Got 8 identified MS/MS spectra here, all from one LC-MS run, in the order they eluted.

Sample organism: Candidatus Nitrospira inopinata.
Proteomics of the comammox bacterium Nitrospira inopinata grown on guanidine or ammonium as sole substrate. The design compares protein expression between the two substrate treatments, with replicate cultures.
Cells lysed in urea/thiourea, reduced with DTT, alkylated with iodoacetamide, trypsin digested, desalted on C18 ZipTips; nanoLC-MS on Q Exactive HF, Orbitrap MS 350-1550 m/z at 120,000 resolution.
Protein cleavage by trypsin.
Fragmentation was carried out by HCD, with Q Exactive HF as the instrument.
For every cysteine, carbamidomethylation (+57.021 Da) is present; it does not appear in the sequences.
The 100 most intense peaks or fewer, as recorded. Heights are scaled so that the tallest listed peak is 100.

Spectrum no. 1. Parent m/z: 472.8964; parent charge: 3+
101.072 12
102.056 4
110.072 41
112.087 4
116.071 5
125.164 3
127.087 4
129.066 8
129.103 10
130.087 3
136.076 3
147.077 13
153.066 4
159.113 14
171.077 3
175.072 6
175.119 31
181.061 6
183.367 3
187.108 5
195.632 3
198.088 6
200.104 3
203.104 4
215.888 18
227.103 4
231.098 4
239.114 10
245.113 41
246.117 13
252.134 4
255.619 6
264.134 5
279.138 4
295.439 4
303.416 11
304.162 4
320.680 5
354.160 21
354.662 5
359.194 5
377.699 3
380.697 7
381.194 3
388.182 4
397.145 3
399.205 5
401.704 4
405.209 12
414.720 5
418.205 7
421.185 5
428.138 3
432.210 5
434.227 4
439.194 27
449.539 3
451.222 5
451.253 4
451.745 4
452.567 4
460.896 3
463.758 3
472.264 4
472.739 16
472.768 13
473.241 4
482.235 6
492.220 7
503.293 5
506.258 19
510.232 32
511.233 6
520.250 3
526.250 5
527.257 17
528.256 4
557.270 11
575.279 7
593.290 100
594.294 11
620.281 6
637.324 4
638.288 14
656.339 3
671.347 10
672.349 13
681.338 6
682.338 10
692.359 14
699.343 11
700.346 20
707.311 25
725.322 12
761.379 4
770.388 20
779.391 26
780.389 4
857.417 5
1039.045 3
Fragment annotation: y1 175.12 | y2 304.16 | y3 405.21 | y4 506.26 | y5 593.29 | y6 692.36 | y7 779.39 | b2 239.11 | b4 439.19 | b5 510.23 | b5(2+) 255.62 | b6 638.29 | b7 725.32 | y3-NH3 388.18 | y5-H2O 575.28 | y7-H2O 761.38 | b4-H2O 421.19 | b5-H2O 492.22 | b6-H2O 620.28 | b7-H2O 707.31 | b7-H2O(2+) 354.16 | a5 482.24 | internal SV-CO 159.11 | internal SV 187.11 | internal AQ 200.10 | internal TT 203.10 | internal TE 231.10 | immonium Q 101.07 | immonium E 102.06 | immonium H 110.07 | immonium R-NH3 112.09 | b7-H2O(2+) M+1 354.66 | b5 M+1 511.23 | y5 M+1 594.29 | y7 M+1 780.39
Best hit: HTEAAQSVSTTER
Posterior probability: 0.99
Precursor error: +2.3 ppm

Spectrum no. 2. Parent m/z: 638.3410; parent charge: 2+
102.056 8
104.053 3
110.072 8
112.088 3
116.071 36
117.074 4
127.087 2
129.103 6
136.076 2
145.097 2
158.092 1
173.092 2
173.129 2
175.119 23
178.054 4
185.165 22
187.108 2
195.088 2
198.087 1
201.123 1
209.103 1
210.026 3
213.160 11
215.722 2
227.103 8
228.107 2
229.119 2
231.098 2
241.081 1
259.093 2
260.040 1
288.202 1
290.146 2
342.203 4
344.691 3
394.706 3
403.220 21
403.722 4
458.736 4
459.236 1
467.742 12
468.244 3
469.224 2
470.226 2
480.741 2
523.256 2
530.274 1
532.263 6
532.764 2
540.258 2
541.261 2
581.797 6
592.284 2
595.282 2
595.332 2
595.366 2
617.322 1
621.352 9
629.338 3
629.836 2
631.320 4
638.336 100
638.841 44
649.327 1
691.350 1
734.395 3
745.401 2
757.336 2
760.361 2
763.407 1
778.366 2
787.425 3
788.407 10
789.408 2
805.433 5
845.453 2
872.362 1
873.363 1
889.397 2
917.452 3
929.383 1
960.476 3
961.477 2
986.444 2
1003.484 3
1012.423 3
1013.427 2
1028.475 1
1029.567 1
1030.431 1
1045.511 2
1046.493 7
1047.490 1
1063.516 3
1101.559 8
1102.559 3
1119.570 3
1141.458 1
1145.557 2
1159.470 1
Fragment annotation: y1 175.12 | y2 290.15 | y6 805.43 | y6(2+) 403.22 | y7(2+) 467.74 | y8 1063.52 | y8(2+) 532.26 | y9(2+) 581.80 | b2 213.16 | b3 342.20 | b9 1101.56 | y1-NH3 158.09 | y4-NH3 592.28 | y5-NH3 691.35 | y6-H2O 787.43 | y6-NH3 788.41 | y6-NH3(2+) 394.71 | y7-NH3 917.45 | y7-H2O(2+) 458.74 | y8-H2O 1045.51 | y8-NH3 1046.49 | y8-H2O(2+) 523.26 | y9-NH3 1145.56 | a2 185.17 | p-H2O(2+) 629.34 | p(2+) 638.34 | internal VE-CO 201.12 | internal EP 227.10 | internal VE 229.12 | internal EE-CO 231.10 | internal EE-H2O 241.08 | internal EE 259.09 | internal PVYRD 631.32 | immonium E 102.06 | immonium R-NH3 112.09 | immonium Y 136.08 | internal EP M+1 228.11 | y6(2+) M+1 403.72 | y7-H2O(2+) M+1 459.24 | y7(2+) M+1 468.24 | y8(2+) M+1 532.76 | p-H2O(2+) M+1 629.84 | p(2+) M+1 638.84 | y6-NH3 M+1 789.41 | y8-NH3 M+1 1047.49 | b9 M+1 1102.56
Best hit: LVEEPVYRDR
Posterior probability: 0.99
Precursor error: +4.3 ppm

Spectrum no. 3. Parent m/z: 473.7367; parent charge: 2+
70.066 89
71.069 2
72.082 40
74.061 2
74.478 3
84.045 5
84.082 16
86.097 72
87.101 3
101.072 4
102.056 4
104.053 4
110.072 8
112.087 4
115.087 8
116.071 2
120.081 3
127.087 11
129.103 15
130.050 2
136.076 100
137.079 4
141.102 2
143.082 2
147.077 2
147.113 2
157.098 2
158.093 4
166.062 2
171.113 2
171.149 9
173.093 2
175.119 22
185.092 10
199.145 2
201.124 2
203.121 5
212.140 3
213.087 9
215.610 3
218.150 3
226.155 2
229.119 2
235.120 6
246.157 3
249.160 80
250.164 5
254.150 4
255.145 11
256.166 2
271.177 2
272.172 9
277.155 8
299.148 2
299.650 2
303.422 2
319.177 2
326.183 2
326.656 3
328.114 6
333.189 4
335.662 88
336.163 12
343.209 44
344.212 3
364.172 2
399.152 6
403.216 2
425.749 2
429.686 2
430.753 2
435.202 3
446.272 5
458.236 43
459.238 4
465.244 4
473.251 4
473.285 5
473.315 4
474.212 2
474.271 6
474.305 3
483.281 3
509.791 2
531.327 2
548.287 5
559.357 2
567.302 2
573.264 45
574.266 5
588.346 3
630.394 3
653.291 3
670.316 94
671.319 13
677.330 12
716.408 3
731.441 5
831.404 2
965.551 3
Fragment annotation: y1 175.12 | y2 272.17 | y3 343.21 | y4 458.24 | y5 573.26 | y6 670.32 | y6(2+) 335.66 | b2 277.16 | y1-NH3 158.09 | y2-NH3 255.15 | y3-NH3 326.18 | y6-NH3 653.29 | y6-H2O(2+) 326.66 | a2 249.16 | internal PD-CO 185.09 | internal PD 213.09 | internal PDD 328.11 | internal PDDA 399.15 | immonium P 70.07 | immonium L/I 86.10 | immonium R-NH3 112.09 | immonium Y 136.08 | immonium P M+1 71.07 | immonium L/I M+1 87.10 | immonium Y M+1 137.08 | a2 M+1 250.16 | y6(2+) M+1 336.16 | y3 M+1 344.21 | y4 M+1 459.24 | y5 M+1 574.27 | y6 M+1 671.32
Best hit: LYPDDAPR
Posterior probability: 0.99
Precursor error: +3.4 ppm
Probably mixed in: VVEQPHTVATAIR, charge 3, m/z 474.27; its peaks: b2 199.15 | y5 531.33 | y6 630.39 | y7 731.44 | y9 965.55

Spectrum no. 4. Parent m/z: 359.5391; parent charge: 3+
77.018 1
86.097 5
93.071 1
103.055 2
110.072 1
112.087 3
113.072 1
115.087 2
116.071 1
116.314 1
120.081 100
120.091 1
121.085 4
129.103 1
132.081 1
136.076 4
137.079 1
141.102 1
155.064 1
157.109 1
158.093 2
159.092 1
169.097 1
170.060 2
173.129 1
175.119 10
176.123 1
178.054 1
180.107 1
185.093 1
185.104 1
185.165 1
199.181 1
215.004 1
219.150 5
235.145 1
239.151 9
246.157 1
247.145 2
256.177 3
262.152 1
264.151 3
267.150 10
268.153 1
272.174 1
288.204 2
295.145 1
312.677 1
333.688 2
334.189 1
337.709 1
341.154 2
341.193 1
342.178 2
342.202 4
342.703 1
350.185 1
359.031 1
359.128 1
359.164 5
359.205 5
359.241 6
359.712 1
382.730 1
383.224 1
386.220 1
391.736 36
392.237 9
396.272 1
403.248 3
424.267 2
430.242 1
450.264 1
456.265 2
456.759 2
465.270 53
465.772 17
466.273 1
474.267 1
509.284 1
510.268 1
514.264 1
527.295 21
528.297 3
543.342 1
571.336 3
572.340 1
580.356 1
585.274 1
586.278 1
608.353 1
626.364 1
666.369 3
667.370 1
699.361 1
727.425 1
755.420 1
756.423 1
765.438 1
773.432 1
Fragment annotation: y1 175.12 | y2 262.15 | y3(2+) 180.11 | y4 430.24 | y5 527.30 | y5(2+) 264.15 | y6(2+) 342.20 | y7(2+) 391.74 | y8(2+) 465.27 | b2 295.15 | y1-H2O 157.11 | y1-NH3 158.09 | y3-H2O 341.19 | y3-NH3 342.18 | y5-H2O 509.28 | y5-NH3 510.27 | y6-NH3 666.37 | y6-NH3(2+) 333.69 | y7-NH3 765.44 | y7-H2O(2+) 382.73 | y7-NH3(2+) 383.22 | y8-H2O(2+) 456.27 | y8-NH3(2+) 456.76 | a2 267.15 | internal PA-CO 141.10 | internal PA 169.10 | internal PS 185.09 | internal FV-CO 219.15 | internal FV 247.15 | internal VR 256.18 | internal FVR 403.25 | internal VRPA 424.27 | immonium R-NH3 112.09 | immonium F 120.08 | immonium F M+1 121.09 | y1 M+1 176.12 | a2 M+1 268.15 | y6-NH3(2+) M+1 334.19 | y6(2+) M+1 342.70 | y7(2+) M+1 392.24 | y8(2+) M+1 465.77 | y8(2+) M+2 466.27 | y5 M+1 528.30 | y6-NH3 M+1 667.37
Best hit: FFVRPAPSR
Posterior probability: 0.99
Precursor error: +2.6 ppm

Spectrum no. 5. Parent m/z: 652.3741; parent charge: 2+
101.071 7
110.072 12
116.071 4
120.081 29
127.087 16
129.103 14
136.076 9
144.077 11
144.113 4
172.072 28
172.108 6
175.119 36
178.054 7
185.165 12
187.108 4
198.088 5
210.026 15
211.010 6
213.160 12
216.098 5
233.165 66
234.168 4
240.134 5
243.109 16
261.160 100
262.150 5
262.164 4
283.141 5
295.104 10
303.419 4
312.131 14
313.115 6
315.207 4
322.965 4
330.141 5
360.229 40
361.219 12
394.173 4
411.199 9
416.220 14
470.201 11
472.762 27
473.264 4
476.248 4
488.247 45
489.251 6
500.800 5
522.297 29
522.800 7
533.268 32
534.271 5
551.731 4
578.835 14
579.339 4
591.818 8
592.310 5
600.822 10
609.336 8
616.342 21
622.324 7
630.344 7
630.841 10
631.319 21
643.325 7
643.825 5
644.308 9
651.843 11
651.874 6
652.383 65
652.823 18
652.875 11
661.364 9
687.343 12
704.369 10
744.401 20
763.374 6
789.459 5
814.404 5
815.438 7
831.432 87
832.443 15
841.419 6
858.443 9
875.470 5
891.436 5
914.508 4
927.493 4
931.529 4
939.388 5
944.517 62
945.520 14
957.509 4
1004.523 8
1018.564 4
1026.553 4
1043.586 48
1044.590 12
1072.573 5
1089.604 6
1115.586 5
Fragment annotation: y1 175.12 | y4 488.25 | y5 616.34 | y6 744.40 | y7 831.43 | y7(2+) 416.22 | y8 944.52 | y8(2+) 472.76 | y9 1043.59 | y9(2+) 522.30 | y10(2+) 578.84 | b2 261.16 | b3 360.23 | b9(2+) 500.80 | y7-NH3 814.40 | y8-NH3 927.49 | y9-NH3 1026.55 | a2 233.17 | internal LV-CO 185.17 | internal SQ-H2O 198.09 | internal LV 213.16 | internal SQ 216.10 | immonium Q 101.07 | immonium F 120.08 | a2 M+1 234.17 | b2 M+1 262.16 | y8(2+) M+1 473.26 | y4 M+1 489.25 | y9(2+) M+1 522.80 | y10(2+) M+1 579.34 | y7 M+1 832.44 | y8 M+1 945.52 | y9 M+1 1044.59
Best hit: FLVLSQKPSER
Posterior probability: 0.99
Precursor error: +3.1 ppm

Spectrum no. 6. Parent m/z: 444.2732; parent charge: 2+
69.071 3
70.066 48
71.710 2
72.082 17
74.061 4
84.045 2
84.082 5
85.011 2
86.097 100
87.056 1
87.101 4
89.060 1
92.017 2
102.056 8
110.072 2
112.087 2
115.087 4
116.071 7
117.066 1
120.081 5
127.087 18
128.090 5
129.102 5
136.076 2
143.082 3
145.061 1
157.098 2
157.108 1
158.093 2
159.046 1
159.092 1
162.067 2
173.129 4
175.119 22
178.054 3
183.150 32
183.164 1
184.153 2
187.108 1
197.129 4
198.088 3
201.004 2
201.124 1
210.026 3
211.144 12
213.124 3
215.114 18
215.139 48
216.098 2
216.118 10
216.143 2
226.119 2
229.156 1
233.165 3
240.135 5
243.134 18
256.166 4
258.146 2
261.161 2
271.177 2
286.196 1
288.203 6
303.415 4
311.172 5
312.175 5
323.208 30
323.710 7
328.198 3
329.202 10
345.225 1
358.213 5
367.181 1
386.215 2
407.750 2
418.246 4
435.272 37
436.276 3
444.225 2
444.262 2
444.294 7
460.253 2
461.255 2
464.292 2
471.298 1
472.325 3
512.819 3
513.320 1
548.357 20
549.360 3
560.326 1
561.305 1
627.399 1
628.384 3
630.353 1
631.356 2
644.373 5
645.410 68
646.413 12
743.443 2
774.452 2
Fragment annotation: y1 175.12 | y2 288.20 | y3 435.27 | y4 548.36 | y5 645.41 | y5(2+) 323.21 | y6 774.45 | b2 243.13 | y1-H2O 157.11 | y1-NH3 158.09 | y2-NH3 271.18 | y3-NH3 418.25 | y5-NH3 628.38 | a2 215.14 | internal PI-CO 183.15 | internal PI 211.14 | internal IF-CO 233.17 | internal IF 261.16 | internal PIF 358.21 | internal PIFL 471.30 | immonium P 70.07 | immonium E-H2O 84.05 | immonium L/I 86.10 | immonium E 102.06 | immonium R-NH3 112.09 | immonium F 120.08 | immonium L/I M+1 87.10 | internal PI-CO M+1 184.15 | a2 M+1 216.14 | y5(2+) M+1 323.71 | y3 M+1 436.28 | y4 M+1 549.36 | y5 M+1 646.41
Best hit: IEPIFLR
Posterior probability: 0.99
Precursor error: +4.7 ppm

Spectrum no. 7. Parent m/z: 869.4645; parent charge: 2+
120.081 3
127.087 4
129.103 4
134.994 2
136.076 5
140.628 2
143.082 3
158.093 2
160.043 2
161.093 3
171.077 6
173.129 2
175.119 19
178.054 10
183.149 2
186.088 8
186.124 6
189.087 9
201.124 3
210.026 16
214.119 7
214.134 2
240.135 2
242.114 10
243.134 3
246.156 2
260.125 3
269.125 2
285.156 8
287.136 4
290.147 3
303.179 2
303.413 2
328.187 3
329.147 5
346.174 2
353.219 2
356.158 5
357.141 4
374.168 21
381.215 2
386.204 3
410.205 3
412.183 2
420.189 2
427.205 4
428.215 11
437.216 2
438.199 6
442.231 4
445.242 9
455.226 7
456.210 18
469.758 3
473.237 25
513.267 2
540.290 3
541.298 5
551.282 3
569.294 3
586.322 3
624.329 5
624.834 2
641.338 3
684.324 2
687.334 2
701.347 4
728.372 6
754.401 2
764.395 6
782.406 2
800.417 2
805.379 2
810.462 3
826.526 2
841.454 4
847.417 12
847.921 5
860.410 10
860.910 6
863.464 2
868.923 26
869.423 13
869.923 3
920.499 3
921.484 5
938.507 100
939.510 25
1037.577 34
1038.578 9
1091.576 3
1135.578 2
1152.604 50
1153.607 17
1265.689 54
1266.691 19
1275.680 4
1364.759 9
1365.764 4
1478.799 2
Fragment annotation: y1 175.12 | y2 290.15 | y3 427.21 | y4 540.29 | y5 641.34 | y6 728.37 | y7 841.45 | y8 938.51 | y8(2+) 469.76 | y9 1037.58 | y10 1152.60 | y11 1265.69 | y12 1364.76 | y13 1478.80 | b2 189.09 | b3 260.13 | b4 374.17 | b5 473.24 | b6 586.32 | b7 701.35 | b8 800.42 | b15(2+) 782.41 | y1-NH3 158.09 | y8-H2O 920.50 | y8-NH3 921.48 | y10-NH3 1135.58 | b2-H2O 171.08 | b3-H2O 242.11 | b4-H2O 356.16 | b4-NH3 357.14 | b5-H2O 455.23 | b5-NH3 456.21 | b6-NH3 569.29 | b7-NH3 684.32 | a2 161.09 | a4 346.17 | a5 445.24 | internal LS-CO 173.13 | internal AN 186.09 | internal NV-CO 186.12 | internal LS 201.12 | internal NV 214.12 | internal TAN-H2O 269.13 | internal ANV 285.16 | internal TAN 287.14 | internal VID 328.19 | internal TANV 386.20 | internal NVID 442.23 | y8 M+1 939.51 | y9 M+1 1038.58 | y10 M+1 1153.61 | y11 M+1 1266.69 | y12 M+1 1365.76
Best hit: STANVIDVPLSTLHDR
Posterior probability: 0.99
Precursor error: +5.0 ppm

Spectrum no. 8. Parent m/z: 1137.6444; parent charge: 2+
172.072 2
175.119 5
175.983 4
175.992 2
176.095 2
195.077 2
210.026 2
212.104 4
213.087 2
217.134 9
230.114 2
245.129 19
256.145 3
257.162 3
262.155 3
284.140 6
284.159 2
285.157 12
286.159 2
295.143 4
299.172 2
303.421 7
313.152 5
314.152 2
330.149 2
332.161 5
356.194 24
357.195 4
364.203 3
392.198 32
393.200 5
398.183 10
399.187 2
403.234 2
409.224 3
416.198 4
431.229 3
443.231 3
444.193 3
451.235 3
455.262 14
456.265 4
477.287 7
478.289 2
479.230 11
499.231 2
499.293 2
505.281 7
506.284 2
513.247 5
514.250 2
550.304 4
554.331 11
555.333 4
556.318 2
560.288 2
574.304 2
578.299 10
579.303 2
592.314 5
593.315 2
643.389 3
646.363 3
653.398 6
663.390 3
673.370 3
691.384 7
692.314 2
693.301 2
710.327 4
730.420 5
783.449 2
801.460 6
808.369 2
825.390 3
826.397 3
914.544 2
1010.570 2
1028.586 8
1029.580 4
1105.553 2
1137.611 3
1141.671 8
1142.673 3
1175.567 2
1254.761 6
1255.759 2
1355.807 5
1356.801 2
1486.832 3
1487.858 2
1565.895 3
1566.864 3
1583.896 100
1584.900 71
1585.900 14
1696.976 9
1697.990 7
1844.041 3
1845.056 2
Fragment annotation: y1 175.12 | y6 643.39 | y7 730.42 | y8 801.46 | y9 914.54 | y10 1028.59 | y11 1141.67 | y12 1254.76 | y13 1355.81 | y14 1486.83 | y15 1583.90 | y16 1696.98 | y17 1844.04 | b3 284.16 | b4 431.23 | b5 578.30 | b6 691.38 | y8-H2O 783.45 | y10-H2O 1010.57 | y15-H2O 1565.90 | y15-NH3 1566.86 | b5-H2O 560.29 | b6-H2O 673.37 | a4 403.23 | a5 550.30 | a6 663.39 | internal GQV 285.16 | internal NLA 299.17 | internal SPF-H2O 314.15 | internal PMT 330.15 | internal SPF 332.16 | internal GQVA 356.19 | internal PFF 392.20 | internal IPMT 443.23 | internal SPFF 479.23 | internal PFFI 505.28 | internal PMTII 556.32 | internal GQV M+1 286.16 | internal GQVA M+1 357.20 | internal PFF M+1 393.20 | internal PFFI M+1 506.28 | b5 M+1 579.30 | y10 M+1 1029.58 | y11 M+1 1142.67 | y12 M+1 1255.76 | y13 M+1 1356.80 | y15 M+1 1584.90 | y15 M+2 1585.90 | y16 M+1 1697.99 | y17 M+1 1845.06
Best hit: VSPFFIPMTIINLASGQVAIR
Posterior probability: 0.99
Precursor error: +6.0 ppm